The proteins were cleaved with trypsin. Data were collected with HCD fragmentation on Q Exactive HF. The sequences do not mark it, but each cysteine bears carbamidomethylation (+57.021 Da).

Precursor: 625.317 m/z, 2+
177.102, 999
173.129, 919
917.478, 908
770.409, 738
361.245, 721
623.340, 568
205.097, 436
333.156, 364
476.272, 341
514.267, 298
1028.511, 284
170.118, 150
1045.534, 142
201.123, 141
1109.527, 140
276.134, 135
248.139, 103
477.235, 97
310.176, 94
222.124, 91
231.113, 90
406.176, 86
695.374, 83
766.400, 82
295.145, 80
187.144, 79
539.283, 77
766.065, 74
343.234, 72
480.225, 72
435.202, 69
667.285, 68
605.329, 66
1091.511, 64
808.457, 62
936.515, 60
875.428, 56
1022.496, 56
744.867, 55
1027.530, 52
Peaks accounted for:
361.245,y2+ +K[hydroxyisobutyryl]K
476.272,y3+ +D
623.340,y4+ +F
770.409,y5+ +F
917.478,y6+ +F
1045.534,y7+ +Q
205.097,b2+ +GF
333.156,b3+ +Q
480.225,b4+ +F
343.234,y2-H2O+
605.329,y4-H2O+
1027.530,y7-H2O+
1028.511,y7-NH3+
514.267,y7-H2O++
177.102,a2+
248.139,int FQ-CO
276.134,int FQ
295.145,int FF
477.235,int FDK[hydroxyisobutyryl]
Top candidate: GFQFFFDK[hydroxyisobutyryl]K (good)
Elemental formula: C63H84N12O15
Calculated mass: 1248.6179 Da
Explained intensity: 71%
Measured neutral mass: 1248.619 Da